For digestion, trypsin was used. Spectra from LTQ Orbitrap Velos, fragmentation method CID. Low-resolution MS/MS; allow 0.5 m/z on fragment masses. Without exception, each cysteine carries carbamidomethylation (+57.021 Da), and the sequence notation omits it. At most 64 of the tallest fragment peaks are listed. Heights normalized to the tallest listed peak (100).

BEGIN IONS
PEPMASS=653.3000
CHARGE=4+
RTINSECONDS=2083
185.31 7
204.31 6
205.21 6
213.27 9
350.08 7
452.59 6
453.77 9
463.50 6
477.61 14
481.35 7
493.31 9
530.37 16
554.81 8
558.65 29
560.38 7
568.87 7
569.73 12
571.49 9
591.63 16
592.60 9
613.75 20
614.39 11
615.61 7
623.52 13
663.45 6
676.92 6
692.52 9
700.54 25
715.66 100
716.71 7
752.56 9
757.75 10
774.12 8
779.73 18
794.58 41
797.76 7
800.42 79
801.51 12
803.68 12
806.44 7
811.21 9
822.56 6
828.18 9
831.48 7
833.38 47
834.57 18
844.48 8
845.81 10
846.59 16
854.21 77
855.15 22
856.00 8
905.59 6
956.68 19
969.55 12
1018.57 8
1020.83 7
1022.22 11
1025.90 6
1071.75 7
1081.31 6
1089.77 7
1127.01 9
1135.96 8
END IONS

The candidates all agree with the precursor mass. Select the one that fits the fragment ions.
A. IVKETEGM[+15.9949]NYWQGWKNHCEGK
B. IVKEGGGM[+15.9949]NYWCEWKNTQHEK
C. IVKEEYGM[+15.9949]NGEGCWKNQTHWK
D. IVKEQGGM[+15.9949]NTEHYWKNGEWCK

IVKETEGM[+15.9949]NYWQGWKNHCEGK, option A. Counting the matched b and y ions gives 18 for A, 7 for B, 11 for C and 9 for D.

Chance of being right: 0.99
Peak annotations:
* 185.31 = a2
* 204.31 = y2
* 213.27 = b2
* 477.61 = y11^3+
* 493.31 = y4
* 569.73 = y13^3+
* 571.49 = b5
* 591.63 = b10^2+
* 700.54 = b6
* 715.66 = y11^2+
* 800.42 = y19^3+
* 833.38 = y20^3+
* 854.21 = y13^2+
* 1018.57 = b9
* 1135.96 = y18^2+